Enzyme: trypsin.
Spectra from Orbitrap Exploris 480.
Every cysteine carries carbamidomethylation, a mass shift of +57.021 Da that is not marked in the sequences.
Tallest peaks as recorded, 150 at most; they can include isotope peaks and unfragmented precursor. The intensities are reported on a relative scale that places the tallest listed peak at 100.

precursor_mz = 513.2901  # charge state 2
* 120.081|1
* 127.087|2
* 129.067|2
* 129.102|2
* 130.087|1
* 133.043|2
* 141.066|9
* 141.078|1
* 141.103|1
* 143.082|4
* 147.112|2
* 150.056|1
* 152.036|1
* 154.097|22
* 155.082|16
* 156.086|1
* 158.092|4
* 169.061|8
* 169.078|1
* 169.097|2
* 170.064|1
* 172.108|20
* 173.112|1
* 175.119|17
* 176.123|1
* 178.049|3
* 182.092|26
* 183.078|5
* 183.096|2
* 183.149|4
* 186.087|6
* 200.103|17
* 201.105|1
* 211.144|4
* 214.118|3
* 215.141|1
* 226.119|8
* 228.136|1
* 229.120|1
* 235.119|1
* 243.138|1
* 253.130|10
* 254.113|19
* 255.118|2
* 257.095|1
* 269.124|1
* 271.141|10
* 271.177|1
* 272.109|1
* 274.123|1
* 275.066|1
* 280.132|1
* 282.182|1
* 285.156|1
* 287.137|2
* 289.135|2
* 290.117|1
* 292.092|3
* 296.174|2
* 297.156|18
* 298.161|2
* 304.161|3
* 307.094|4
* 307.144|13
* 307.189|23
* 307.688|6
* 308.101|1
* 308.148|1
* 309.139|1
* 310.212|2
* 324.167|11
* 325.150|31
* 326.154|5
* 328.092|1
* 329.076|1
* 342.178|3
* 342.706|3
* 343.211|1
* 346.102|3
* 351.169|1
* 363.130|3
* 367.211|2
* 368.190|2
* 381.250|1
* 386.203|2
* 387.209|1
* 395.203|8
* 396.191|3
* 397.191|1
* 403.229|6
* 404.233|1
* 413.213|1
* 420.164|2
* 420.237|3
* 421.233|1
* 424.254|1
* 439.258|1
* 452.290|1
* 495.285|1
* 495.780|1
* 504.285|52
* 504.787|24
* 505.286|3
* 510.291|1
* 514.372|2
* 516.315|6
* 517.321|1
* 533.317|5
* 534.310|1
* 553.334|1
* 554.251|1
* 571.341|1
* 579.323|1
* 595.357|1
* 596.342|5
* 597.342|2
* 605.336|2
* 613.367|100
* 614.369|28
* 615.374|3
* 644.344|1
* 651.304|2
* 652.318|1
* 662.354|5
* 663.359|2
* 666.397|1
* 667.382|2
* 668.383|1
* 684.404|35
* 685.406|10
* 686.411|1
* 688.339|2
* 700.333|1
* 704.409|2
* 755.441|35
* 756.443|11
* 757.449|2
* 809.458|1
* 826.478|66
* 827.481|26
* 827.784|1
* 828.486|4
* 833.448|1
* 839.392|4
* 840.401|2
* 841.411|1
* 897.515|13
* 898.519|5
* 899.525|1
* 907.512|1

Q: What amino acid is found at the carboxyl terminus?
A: Arginine (R).

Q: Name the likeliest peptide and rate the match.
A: QAAAAPLVER 99%

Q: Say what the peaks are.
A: 141.103 = int AP-28, 143.082 = int AA, 158.092 = y1-17, 169.097 = int AP, 172.108 = a2, 173.112 = a2 iso1, 175.119 = y1, 176.123 = y1 iso1, 182.092 = b2-18, 183.078 = b2-17, 183.096 = b2-18 iso1, 183.149 = int PL-28, 200.103 = b2, 201.105 = b2 iso1, 211.144 = int PL, 214.118 = int AAA, 229.120 = int VE, 253.130 = b3-18, 254.113 = b3-17, 255.118 = b3-17 iso1, 271.141 = b3, 282.182 = int APL, 285.156 = int AAAA, 287.137 = y2-17, 304.161 = y2, 307.189 = y5(2+), 307.688 = y5(2+) iso1, 310.212 = int PLV, 324.167 = b4-18, 325.150 = b4-17, 326.154 = b4-17 iso1, 342.178 = b4, 342.706 = y6(2+), 343.211 = y6(2+) iso1, 381.250 = int APLV, 386.203 = y3-17, 395.203 = b5-18, 396.191 = b5-17, 397.191 = b5-17 iso1, 403.229 = y3, 404.233 = y3 iso1, 413.213 = b5, 439.258 = int PLVE, 504.285 = prec-18(2+), 504.787 = prec-18(2+) iso1, 505.286 = prec-18(2+) iso2, 516.315 = y4, 517.321 = y4 iso1, 595.357 = y5-18, 596.342 = y5-17, 597.342 = y5-17 iso1, 605.336 = b7-18, 613.367 = y5, 614.369 = y5 iso1, 615.374 = y5 iso2, 666.397 = y6-18, 667.382 = y6-17, 668.383 = y6-17 iso1, 684.404 = y6, 685.406 = y6 iso1, 686.411 = y6 iso2, 704.409 = b8-18, 755.441 = y7, 756.443 = y7 iso1, 757.449 = y7 iso2, 809.458 = y8-17, 826.478 = y8, 827.481 = y8 iso1, 828.486 = y8 iso2, 833.448 = b9-18, 897.515 = y9, 898.519 = y9 iso1, 899.525 = y9 iso2

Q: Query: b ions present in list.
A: b2, b3, b4 and b5.